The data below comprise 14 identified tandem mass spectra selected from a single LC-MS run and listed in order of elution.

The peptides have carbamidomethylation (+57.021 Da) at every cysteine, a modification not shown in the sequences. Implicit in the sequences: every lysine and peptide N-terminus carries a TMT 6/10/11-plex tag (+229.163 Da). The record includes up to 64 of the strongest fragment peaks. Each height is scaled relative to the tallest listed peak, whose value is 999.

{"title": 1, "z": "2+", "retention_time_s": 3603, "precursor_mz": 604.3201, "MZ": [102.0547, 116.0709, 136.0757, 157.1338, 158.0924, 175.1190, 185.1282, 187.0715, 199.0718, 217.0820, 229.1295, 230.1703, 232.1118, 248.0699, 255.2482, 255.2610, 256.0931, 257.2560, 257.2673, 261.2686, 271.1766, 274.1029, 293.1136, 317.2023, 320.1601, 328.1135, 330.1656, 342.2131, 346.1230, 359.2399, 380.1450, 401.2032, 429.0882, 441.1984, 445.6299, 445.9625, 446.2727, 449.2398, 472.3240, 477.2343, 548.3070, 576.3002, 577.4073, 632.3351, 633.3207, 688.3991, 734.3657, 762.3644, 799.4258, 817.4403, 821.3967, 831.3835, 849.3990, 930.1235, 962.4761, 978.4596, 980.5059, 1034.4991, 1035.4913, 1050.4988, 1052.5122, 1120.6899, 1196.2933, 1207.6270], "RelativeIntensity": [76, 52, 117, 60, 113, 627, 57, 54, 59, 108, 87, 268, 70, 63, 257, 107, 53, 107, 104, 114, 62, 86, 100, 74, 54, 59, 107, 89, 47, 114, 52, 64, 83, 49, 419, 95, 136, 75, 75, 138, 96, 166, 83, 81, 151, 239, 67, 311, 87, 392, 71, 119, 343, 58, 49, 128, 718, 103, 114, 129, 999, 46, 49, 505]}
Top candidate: SCVGESLAR
Conf.: 99%
Close rivals: none
Elemental formula: C46[13C]4H87N14[15N]O17S
Cleavages seen: 8 of 8
Observed mass: 1206.626 Da
Ion assignments:
102.0547	imm. E
158.0924	y1-NH3
175.1190	y1
229.1295	y2-NH3
230.1703	cleaved tag
256.0931	internal-GES-H2O
274.1029	internal-GES
317.2023	b1
330.1656	internal-ESL
342.2131	y3-NH3
359.2399	y3
401.2032	internal-ESLA
446.2727	y4
449.2398	a2
477.2343	b2
548.3070	a3
576.3002	b3
632.3351	y6
633.3207	b4
734.3657	a5
762.3644	b5
821.3967	a6
831.3835	b6-H2O
849.3990	b6
962.4761	b7
1207.6270	p

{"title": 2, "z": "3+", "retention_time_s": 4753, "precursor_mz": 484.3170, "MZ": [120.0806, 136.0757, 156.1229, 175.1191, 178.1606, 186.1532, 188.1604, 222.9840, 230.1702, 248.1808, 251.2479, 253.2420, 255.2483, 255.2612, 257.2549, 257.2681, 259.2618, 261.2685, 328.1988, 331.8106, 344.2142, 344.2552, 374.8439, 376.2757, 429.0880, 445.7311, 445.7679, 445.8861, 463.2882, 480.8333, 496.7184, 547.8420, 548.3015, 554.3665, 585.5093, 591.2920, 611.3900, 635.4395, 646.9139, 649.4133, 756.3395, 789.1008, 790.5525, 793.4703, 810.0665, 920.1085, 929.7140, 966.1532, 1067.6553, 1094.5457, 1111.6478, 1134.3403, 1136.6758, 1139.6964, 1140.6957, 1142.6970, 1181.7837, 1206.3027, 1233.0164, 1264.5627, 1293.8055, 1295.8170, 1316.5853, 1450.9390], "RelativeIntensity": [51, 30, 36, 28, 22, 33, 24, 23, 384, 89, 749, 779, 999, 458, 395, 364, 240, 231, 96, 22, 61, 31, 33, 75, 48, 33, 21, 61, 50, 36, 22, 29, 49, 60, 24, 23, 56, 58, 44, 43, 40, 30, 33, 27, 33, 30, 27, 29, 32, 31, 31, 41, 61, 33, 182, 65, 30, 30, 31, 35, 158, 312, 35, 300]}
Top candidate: NFGLGKK
Conf.: 90%
Close rivals: none
Elemental formula: C59[13C]12H118N13[15N]3O15
Cleavages seen: 5 of 6
Observed mass: 1449.929 Da
Ion assignments:
120.0806	imm. F
230.1702	cleaved tag
344.2142	b1
376.2757	y1
463.2882	a2
480.8333	y5^2
548.3015	b3
554.3665	y6^2
790.5525	y3
1450.9390	p

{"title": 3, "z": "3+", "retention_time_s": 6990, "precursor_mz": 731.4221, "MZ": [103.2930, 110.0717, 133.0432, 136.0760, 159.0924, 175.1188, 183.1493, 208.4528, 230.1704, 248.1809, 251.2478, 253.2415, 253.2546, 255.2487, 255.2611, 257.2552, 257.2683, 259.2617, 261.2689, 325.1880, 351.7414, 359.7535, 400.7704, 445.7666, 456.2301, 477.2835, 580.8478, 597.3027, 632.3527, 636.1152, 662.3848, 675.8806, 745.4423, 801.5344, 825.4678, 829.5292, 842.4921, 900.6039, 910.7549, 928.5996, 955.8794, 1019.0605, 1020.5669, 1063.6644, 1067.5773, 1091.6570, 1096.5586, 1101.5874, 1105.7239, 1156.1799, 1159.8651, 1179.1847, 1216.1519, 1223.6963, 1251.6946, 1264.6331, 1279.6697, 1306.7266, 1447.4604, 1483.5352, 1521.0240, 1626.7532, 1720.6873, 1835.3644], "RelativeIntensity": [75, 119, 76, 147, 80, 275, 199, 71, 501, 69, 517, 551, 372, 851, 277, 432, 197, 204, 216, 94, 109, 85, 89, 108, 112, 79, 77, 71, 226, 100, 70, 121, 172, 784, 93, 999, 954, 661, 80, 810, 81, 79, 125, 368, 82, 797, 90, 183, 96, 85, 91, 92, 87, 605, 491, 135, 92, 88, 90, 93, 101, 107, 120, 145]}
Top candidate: KGGQVYCVPIGGMLVR
Conf.: 99%
Close rivals: none
Elemental formula: C92[13C]8H168N24[15N]2O24S2
Cleavages seen: 8 of 15
Observed mass: 2191.244 Da
Ion assignments:
133.0432	imm. C(cam)
136.0760	imm. Y
175.1188	y1
230.1704	cleaved tag
325.1880	internal-PIGG
456.2301	internal-PIGGM
632.3527	y6
675.8806	b8^2
745.4423	y7
801.5344	a4
825.4678	y8-NH3
829.5292	b4
842.4921	y8
900.6039	a5
928.5996	b5
1063.6644	a6
1091.6570	b6
1101.5874	y10
1223.6963	a7
1251.6946	b7
1264.6331	y11

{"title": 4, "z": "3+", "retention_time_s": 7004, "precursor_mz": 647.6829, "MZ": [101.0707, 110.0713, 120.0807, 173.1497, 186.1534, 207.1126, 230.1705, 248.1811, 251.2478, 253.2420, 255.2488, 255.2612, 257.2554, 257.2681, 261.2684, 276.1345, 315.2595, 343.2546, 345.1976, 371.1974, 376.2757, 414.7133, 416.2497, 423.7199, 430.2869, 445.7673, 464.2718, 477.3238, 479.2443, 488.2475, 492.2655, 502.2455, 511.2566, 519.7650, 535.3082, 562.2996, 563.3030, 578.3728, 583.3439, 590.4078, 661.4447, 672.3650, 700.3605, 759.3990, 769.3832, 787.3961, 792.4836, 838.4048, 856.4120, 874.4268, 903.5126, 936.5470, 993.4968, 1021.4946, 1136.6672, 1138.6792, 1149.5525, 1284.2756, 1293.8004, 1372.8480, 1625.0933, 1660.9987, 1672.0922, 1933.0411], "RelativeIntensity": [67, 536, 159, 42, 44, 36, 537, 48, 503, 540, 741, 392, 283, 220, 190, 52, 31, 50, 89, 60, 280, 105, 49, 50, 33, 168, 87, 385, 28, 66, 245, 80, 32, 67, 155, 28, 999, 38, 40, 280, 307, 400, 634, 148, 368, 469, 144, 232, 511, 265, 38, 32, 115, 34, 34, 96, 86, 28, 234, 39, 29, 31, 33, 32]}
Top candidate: DFAHSSFQMALTK
Conf.: 99%
Close rivals: none
Elemental formula: C82[13C]8H139N19[15N]2O24S
Cleavages seen: 12 of 12
Observed mass: 1940.027 Da
Ion assignments:
101.0707	imm. Q
110.0713	imm. H
120.0807	imm. F
230.1705	cleaved tag
276.1345	internal-FQ
345.1976	b1
376.2757	y1
464.2718	a2
477.3238	y2
492.2655	b2
502.2455	b7-H2O^2
535.3082	a3
563.3030	b3
590.4078	y3
661.4447	y4
672.3650	a4
700.3605	b4
759.3990	a5
769.3832	b5-H2O
787.3961	b5
792.4836	y5
856.4120	b6-H2O
874.4268	b6
903.5126	y6-NH3
993.4968	a7
1021.4946	b7
1149.5525	b8

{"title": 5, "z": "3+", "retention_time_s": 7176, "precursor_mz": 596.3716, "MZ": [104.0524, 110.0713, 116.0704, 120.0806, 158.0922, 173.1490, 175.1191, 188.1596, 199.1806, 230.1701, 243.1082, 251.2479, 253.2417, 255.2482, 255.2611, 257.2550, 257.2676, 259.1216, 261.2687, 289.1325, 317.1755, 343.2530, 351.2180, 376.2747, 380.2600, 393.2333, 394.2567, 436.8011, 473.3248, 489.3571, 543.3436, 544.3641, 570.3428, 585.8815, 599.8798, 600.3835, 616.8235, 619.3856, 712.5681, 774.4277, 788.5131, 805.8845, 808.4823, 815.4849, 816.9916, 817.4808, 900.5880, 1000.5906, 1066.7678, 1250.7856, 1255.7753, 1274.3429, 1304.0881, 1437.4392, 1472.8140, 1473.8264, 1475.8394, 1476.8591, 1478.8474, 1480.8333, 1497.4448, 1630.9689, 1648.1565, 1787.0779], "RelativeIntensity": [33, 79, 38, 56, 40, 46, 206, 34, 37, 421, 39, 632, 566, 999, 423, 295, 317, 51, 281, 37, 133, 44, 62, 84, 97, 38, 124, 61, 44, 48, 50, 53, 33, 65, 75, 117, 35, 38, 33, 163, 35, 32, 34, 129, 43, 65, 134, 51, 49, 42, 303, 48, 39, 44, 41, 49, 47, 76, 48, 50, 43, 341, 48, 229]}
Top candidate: AKELLGQGLLMR
Conf.: 90%
Close rivals: none
Elemental formula: C74[13C]8H145N19[15N]2O20S
Cleavages seen: 6 of 11
Observed mass: 1786.093 Da
Ion assignments:
104.0524	imm. M
158.0922	y1-NH3
175.1191	y1
230.1701	cleaved tag
289.1325	y2-NH3
394.2567	b3^2
599.8798	b7^2
619.3856	b8-H2O^2
774.4277	y7
900.5880	b4
1000.5906	y9
1255.7753	b8

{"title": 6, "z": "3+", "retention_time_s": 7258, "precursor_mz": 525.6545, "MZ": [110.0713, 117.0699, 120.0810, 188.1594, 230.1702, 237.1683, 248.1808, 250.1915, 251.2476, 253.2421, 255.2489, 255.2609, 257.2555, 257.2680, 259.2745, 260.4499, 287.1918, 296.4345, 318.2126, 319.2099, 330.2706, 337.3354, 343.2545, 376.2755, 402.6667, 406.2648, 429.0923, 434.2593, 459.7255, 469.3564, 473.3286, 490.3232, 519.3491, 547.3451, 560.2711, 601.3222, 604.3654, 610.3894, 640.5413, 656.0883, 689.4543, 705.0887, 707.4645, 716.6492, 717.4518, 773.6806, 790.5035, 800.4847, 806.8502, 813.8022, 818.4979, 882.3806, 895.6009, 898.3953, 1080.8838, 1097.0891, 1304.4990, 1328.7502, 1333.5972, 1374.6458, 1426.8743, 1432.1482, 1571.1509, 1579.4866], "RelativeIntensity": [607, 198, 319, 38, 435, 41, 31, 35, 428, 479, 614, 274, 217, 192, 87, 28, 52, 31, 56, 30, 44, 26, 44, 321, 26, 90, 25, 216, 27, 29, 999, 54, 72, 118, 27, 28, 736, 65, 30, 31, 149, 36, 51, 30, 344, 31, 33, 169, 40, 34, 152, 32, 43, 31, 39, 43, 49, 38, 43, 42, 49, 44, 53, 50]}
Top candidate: GFLGITFHPK
Conf.: 99%
Close rivals: none
Elemental formula: C71[13C]8H121N15[15N]2O16
Cleavages seen: 9 of 9
Observed mass: 1573.942 Da
Ion assignments:
110.0713	imm. H
120.0810	imm. F
230.1702	cleaved tag
237.1683	y2^2
287.1918	b1
376.2755	y1
406.2648	a2
434.2593	b2
473.3286	y2
519.3491	a3
547.3451	b3
604.3654	b4
610.3894	y3
689.4543	a5
717.4518	b5
790.5035	a6
800.4847	b6-H2O
818.4979	b6

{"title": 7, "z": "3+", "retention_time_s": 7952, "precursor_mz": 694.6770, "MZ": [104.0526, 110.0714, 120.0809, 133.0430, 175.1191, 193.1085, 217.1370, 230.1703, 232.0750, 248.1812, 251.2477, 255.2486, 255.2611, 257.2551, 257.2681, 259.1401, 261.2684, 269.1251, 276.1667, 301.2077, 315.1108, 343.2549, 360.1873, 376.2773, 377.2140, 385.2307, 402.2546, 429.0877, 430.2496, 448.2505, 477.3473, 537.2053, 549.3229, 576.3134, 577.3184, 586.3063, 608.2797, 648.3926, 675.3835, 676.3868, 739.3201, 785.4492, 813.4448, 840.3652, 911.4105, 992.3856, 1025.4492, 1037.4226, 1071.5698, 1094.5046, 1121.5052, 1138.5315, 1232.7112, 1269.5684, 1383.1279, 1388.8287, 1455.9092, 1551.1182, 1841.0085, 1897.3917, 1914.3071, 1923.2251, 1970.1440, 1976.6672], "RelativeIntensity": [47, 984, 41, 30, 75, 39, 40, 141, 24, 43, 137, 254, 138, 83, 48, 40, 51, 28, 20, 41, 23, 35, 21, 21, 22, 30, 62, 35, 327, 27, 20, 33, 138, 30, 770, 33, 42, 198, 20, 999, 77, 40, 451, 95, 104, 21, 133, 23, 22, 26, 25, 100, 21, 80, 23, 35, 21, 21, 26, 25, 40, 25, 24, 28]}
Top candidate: AEFVHMLNATMCATTR
Conf.: 99%
Close rivals: none
Elemental formula: C85[13C]4H145N24[15N]O26S3
Cleavages seen: 15 of 15
Observed mass: 2081.009 Da
Ion assignments:
104.0526	imm. M
110.0714	imm. H
120.0809	imm. F
133.0430	imm. C(cam)
175.1191	y1
230.1703	cleaved tag
232.0750	internal-CA
259.1401	y2-NH3
276.1667	y2
301.2077	b1
360.1873	y3-NH3
377.2140	y3
402.2546	a2
430.2496	b2
448.2505	y4
549.3229	a3
577.3184	b3
586.3063	b8^2
608.2797	y5
648.3926	a4
676.3868	b4
739.3201	y6
785.4492	a5
813.4448	b5
840.3652	y7
911.4105	y8
1025.4492	y9
1121.5052	y10-NH3
1138.5315	y10
1269.5684	y11

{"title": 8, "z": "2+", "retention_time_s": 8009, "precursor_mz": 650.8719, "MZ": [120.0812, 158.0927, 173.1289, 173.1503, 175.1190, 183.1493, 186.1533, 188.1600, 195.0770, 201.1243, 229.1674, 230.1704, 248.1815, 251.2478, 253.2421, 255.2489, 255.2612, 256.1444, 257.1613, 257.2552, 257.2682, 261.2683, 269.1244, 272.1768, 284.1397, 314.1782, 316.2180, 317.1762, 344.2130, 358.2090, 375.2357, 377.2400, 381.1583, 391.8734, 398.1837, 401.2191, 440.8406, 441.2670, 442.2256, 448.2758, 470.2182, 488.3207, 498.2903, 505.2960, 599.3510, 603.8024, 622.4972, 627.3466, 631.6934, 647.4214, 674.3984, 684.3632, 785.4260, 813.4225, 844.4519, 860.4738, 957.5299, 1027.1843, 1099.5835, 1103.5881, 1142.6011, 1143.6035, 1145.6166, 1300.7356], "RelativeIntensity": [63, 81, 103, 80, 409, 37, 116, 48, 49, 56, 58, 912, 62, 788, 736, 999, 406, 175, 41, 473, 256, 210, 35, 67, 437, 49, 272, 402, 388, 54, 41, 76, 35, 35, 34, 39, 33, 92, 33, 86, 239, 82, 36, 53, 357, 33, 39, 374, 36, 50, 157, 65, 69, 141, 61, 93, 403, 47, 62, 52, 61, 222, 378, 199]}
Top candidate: NPWWITVR
Conf.: 99%
Close rivals: none
Elemental formula: C60[13C]4H94N15[15N]O13
Cleavages seen: 6 of 7
Observed mass: 1299.729 Da
Ion assignments:
158.0927	y1-NH3
175.1190	y1
230.1704	cleaved tag
257.1613	y2-NH3
316.2180	a1
344.2130	b1
358.2090	y3-NH3
375.2357	y3
401.2191	internal-WIT
441.2670	b2
470.2182	internal-PWW
488.3207	y4
599.3510	a3
627.3466	b3
674.3984	y5
785.4260	a4
813.4225	b4
860.4738	y6
957.5299	y7
1300.7356	p

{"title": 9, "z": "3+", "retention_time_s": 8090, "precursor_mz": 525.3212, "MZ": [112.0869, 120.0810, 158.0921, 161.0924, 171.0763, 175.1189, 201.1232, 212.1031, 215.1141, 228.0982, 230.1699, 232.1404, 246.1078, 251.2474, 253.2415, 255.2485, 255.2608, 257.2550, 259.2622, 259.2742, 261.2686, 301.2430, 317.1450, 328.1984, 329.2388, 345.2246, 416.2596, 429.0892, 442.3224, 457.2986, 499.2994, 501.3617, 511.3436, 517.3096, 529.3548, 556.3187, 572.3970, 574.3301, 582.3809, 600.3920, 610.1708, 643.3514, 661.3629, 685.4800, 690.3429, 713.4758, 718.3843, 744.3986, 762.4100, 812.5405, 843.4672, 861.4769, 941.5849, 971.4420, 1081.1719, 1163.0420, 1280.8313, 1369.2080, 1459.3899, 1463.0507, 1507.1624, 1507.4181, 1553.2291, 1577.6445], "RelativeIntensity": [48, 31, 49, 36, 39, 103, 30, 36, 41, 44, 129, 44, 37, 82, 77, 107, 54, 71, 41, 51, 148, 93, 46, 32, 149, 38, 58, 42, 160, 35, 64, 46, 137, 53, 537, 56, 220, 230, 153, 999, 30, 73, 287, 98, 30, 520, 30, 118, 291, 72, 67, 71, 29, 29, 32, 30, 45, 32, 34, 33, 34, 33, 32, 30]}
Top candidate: VISAIVTSGTALGR
Conf.: 99%
Close rivals: none
Elemental formula: C66[13C]4H125N18[15N]O21
Cleavages seen: 13 of 13
Observed mass: 1572.942 Da
Ion assignments:
112.0869	imm. R-NH3
158.0921	y1-NH3
175.1189	y1
201.1232	internal-IS
215.1141	y2-NH3
228.0982	internal-TSG-H2O
230.1699	cleaved tag
232.1404	y2
246.1078	internal-TSG
301.2430	a1
317.1450	internal-SGTA
328.1984	y3-NH3
329.2388	b1
345.2246	y3
416.2596	y4
442.3224	b2
499.2994	y5-H2O
501.3617	a3
511.3436	b3-H2O
517.3096	y5
529.3548	b3
556.3187	y6-H2O
572.3970	a4
574.3301	y6
582.3809	b4-H2O
600.3920	b4
643.3514	y7-H2O
661.3629	y7
685.4800	a5
713.4758	b5
744.3986	y8-H2O
762.4100	y8
812.5405	b6
843.4672	y9-H2O
861.4769	y9

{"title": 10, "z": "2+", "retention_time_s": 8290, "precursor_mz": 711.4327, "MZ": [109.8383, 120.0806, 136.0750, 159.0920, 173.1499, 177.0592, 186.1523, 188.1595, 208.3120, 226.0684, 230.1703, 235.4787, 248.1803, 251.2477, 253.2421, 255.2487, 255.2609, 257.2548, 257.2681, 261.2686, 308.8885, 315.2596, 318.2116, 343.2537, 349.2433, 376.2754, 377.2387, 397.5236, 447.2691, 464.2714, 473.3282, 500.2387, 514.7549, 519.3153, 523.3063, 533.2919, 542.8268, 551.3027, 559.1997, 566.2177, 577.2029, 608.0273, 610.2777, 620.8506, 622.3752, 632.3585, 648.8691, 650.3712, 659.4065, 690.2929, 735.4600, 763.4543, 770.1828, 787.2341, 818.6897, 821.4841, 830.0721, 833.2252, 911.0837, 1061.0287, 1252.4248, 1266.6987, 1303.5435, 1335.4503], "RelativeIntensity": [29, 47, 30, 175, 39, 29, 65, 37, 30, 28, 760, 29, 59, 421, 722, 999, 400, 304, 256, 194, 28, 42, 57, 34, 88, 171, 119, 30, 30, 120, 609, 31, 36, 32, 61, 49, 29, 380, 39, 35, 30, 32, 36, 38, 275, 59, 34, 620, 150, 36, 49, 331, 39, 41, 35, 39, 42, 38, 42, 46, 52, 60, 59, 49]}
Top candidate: FSSVIWPK
Conf.: 99%
Close rivals: none
Elemental formula: C64[13C]8H110N12[15N]2O15
Cleavages seen: 7 of 7
Observed mass: 1420.851 Da
Ion assignments:
120.0806	imm. F
159.0920	imm. W
230.1703	cleaved tag
349.2433	a1
376.2754	y1
377.2387	b1
464.2714	b2
473.3282	y2
533.2919	b3-H2O
551.3027	b3
622.3752	a4
632.3585	b4-H2O
650.3712	b4
659.4065	y3
735.4600	a5
763.4543	b5

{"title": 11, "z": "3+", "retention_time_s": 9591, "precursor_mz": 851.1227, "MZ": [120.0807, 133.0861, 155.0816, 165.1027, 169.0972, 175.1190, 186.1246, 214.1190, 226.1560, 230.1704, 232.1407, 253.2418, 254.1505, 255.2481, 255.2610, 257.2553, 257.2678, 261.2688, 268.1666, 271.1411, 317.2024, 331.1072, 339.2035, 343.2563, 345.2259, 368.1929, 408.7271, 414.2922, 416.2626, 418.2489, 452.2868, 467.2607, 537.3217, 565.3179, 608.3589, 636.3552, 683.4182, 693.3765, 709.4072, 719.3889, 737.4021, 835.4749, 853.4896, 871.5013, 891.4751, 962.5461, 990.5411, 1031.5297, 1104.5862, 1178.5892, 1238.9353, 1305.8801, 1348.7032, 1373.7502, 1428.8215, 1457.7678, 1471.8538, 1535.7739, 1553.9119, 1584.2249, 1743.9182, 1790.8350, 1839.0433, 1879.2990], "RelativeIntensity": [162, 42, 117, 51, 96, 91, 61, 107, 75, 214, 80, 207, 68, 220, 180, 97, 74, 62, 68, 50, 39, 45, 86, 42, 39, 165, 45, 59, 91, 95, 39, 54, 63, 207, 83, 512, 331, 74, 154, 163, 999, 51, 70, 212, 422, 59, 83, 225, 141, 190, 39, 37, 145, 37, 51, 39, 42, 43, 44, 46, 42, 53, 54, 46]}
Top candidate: STFATPGVNVGLFCSTPAVAIGR
Conf.: 99%
Close rivals: none
Elemental formula: C111[13C]4H184N29[15N]O33S
Cleavages seen: 17 of 22
Observed mass: 2550.346 Da
Ion assignments:
120.0807	imm. F
155.0816	internal-PG
169.0972	internal-PA
175.1190	y1
186.1246	internal-VN-CO
214.1190	internal-VN
230.1704	cleaved tag
232.1407	y2
254.1505	internal-PGV
268.1666	internal-PAV
271.1411	internal-GVN
317.2024	b1
339.2035	internal-PAVA
345.2259	y3
368.1929	internal-PGVN
416.2626	y4
418.2489	b2
452.2868	internal-PAVAI
467.2607	internal-PGVNV
537.3217	a3
565.3179	b3
608.3589	a4
636.3552	b4
683.4182	y7
709.4072	a5
719.3889	b5-H2O
737.4021	b5
853.4896	y9-H2O
871.5013	y9
891.4751	b7
962.5461	a8
990.5411	b8
1031.5297	y10
1104.5862	b9
1178.5892	y11
1348.7032	y13
1373.7502	b12

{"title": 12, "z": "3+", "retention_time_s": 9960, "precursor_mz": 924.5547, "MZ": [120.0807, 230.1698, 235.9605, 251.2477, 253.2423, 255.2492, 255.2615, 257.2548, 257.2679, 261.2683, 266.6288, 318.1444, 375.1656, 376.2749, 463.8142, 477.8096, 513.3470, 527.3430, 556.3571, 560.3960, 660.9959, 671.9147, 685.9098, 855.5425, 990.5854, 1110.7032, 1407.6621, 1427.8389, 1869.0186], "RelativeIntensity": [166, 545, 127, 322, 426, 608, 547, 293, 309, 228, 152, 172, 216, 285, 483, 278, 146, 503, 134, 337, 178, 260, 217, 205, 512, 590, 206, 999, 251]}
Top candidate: KGPNVVGPYGLLQPFADALK
Conf.: 90%
Close rivals: none
Elemental formula: C122[13C]12H214N27[15N]3O32
Cleavages seen: 9 of 19
Observed mass: 2770.642 Da
Ion assignments:
120.0807	imm. F
230.1698	cleaved tag
318.1444	internal-GPY
375.1656	internal-GPYG
376.2749	y1
477.8096	b5^2
527.3430	b6^2
560.3960	y3
685.9098	b9^2
855.5425	b4
990.5854	y7
1110.7032	b7
1427.8389	b10

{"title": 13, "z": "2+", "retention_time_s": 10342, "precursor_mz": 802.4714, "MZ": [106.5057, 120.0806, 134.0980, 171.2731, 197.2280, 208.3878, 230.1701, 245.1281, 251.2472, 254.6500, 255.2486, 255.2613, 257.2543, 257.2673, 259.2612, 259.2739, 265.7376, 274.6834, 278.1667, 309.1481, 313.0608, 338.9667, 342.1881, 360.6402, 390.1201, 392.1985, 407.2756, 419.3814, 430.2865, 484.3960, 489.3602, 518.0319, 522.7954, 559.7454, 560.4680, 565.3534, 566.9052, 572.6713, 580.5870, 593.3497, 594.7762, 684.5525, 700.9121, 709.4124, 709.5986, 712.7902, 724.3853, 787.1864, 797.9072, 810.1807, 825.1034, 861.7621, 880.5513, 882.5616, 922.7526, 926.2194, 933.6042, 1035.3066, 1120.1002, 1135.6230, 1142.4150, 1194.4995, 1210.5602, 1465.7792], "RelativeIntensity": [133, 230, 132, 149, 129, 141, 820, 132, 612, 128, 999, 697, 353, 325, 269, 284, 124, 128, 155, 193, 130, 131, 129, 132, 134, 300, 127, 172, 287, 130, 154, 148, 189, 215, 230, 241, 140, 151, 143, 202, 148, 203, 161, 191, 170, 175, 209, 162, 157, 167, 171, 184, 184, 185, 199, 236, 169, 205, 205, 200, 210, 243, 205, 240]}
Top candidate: LSYMPFFIK
Conf.: 90%
Close rivals: none
Elemental formula: C74[13C]8H124N12[15N]2O16S
Cleavages seen: 4 of 8
Observed mass: 1602.928 Da
Ion assignments:
120.0806	imm. F
230.1701	cleaved tag
430.2865	b2
489.3602	y2
565.3534	a3
593.3497	b3
724.3853	b4
880.5513	y5

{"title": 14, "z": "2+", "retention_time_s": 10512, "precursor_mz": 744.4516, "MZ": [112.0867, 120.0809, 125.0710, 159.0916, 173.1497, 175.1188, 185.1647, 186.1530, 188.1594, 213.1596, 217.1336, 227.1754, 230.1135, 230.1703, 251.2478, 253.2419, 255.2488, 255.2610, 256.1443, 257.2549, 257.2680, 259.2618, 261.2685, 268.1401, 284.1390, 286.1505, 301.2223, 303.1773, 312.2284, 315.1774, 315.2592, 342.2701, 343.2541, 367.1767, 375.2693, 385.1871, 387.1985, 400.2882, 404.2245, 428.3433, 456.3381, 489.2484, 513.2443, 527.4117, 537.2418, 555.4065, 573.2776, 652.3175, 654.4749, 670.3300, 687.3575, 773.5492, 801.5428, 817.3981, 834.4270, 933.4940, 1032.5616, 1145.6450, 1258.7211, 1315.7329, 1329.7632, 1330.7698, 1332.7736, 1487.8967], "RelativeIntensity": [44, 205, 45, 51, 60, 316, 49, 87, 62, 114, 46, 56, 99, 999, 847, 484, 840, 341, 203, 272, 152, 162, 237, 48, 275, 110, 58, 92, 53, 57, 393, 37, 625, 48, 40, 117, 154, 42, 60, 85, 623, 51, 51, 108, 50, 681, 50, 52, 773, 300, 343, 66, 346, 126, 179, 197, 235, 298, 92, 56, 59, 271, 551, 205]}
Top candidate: LLVVFPWTQR
Conf.: 99%
Close rivals: none
Elemental formula: C70[13C]4H115N16[15N]O15
Cleavages seen: 8 of 9
Observed mass: 1486.889 Da
Ion assignments:
112.0867	imm. R-NH3
120.0809	imm. F
159.0916	imm. W
175.1188	y1
185.1647	internal-LV-CO
213.1596	internal-LV
230.1135	internal-TQ
230.1703	cleaved tag
256.1443	internal-PW-CO
284.1390	internal-PW
286.1505	y2-NH3
303.1773	y2
312.2284	internal-LVV
315.2592	a1
343.2541	b1
367.1767	internal-PWT-H2O
385.1871	internal-PWT
387.1985	y3-NH3
404.2245	y3
428.3433	a2
456.3381	b2
513.2443	internal-PWTQ
527.4117	a3
555.4065	b3
573.2776	y4-NH3
654.4749	b4
670.3300	y5-NH3
687.3575	y5
773.5492	a5
801.5428	b5
817.3981	y6-NH3
834.4270	y6
933.4940	y7
1032.5616	y8
1145.6450	y9
1487.8967	p

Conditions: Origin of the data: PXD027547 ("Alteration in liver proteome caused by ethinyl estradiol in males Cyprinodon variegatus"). The sample originates from Cyprinodon variegatus. Conditions of this sample: run type: fraction series; material: liver; sex: male; TMT mix: 5 ethinyl estradiol 100 ng/L pools and 5 solvent control (DMSO) pools; time: 7 days exposure. enzyme=trypsin. Mass spectrometer used: LTQ Orbitrap Elite.